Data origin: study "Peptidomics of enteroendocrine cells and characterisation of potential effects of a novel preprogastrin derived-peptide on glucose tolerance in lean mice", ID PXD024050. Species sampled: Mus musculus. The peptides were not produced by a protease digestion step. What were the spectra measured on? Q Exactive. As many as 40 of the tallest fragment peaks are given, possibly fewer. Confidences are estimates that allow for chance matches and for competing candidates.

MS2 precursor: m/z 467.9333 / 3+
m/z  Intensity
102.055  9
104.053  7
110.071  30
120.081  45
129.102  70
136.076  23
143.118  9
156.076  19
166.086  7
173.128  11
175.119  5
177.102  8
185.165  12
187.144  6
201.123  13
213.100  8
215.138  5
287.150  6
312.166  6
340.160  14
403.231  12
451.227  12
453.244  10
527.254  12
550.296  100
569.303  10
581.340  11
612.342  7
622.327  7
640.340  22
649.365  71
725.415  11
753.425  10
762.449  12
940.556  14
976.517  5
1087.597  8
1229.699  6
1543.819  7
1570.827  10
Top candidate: ATKPGGGALVFREV (confidence 90%)
Calculated monoisotopic mass: 1400.7776 Da; Error: +0.3 ppm; Intensity explained: 50%; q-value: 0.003; Source protein: N-acetylgalactosamine kinase (Galk2, Q68FH4); Position in protein: 445-458; Organism: Mus musculus; Residues the ladder does not order: A1-T2, K3-G7, R12-V14
Peak annotations:
m/z 102.055: immonium E
m/z 120.081: immonium F
m/z 340.160: int PGGGA
m/z 403.231: y3
m/z 453.244: int PGGGAL
m/z 550.296: y4
m/z 569.303: b7
m/z 612.342: a8
m/z 622.327: b8-H2O
m/z 640.340: b8
m/z 649.365: y5
m/z 753.425: b9
m/z 762.449: y6
m/z 1229.699: y12